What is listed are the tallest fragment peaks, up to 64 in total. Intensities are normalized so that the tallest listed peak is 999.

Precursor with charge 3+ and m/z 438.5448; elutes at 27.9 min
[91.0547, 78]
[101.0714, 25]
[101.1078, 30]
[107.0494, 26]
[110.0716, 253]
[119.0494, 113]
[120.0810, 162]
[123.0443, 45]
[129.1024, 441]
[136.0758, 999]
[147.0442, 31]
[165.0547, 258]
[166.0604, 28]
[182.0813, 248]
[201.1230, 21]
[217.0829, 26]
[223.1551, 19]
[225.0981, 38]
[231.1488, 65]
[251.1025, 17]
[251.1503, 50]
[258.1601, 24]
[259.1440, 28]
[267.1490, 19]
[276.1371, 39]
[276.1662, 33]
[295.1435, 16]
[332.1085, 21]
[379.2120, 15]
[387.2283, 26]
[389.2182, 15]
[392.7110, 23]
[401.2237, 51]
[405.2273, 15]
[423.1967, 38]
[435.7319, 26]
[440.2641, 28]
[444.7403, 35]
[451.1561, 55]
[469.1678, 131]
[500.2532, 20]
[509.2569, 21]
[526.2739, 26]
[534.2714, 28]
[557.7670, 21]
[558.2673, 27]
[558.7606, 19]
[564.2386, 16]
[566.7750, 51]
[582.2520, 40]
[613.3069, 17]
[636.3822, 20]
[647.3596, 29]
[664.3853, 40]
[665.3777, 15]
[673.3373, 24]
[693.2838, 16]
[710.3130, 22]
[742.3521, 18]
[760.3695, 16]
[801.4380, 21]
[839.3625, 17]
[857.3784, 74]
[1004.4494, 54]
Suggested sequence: KFFQIHSEDY
Probability: 99%
Calculated mass: 1312.6088 Da
Mass error: +2.9 ppm
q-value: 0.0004
Species: Anaerostipes caccae
Peak labels: 182.0813 = y1 | 276.1662 = b2 | 664.3853 = b5 | 801.4380 = b6 | 401.2237 = b6++ | 444.7403 = b7++ | 509.2569 = b8++ | 566.7750 = b9++ | 258.1601 = b2-H2O | 259.1440 = b2-NH3 | 405.2273 = b3-H2O | 534.2714 = b4-NH3 | 267.1490 = b4-H2O++ | 647.3596 = b5-NH3 | 392.7110 = b6-NH3++ | 435.7319 = b7-H2O++ | 500.2532 = b8-H2O++ | 557.7670 = b9-H2O++ | 558.2673 = b9-NH3++ | 101.1078 = a1 | 636.3822 = a5 | 217.0829 = internal-SE | 223.1551 = internal-IH-CO | 225.0981 = internal-HS | 251.1503 = internal-IH | 295.1435 = internal-FF | 332.1085 = internal-SED | 379.2120 = internal-QIH | 389.2182 = internal-FQI | 469.1678 = internal-HSED | 526.2739 = internal-FQIH | 101.0714 = imm. Q | 110.0716 = imm. H | 120.0810 = imm. F | 136.0758 = imm. Y

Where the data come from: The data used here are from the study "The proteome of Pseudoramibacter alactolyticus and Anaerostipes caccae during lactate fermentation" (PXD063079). Species in the dataset: Anaerostipes caccae and Pseudoramibacter alactolyticus. Mid-exponential cell pellets lysed by bead beating in deoxycholate/B-PER, TCA precipitation, reduction/alkylation, trypsin digestion, C18 tip cleanup; label-free nanoLC-MS/MS on Q Exactive, C18, positive mode, Top10 DDA. Conditions of this sample: material: cells; time: mid-exponential phase. Digestion enzyme: trypsin. The measurements used Q Exactive as the mass spectrometer and HCD for fragmentation.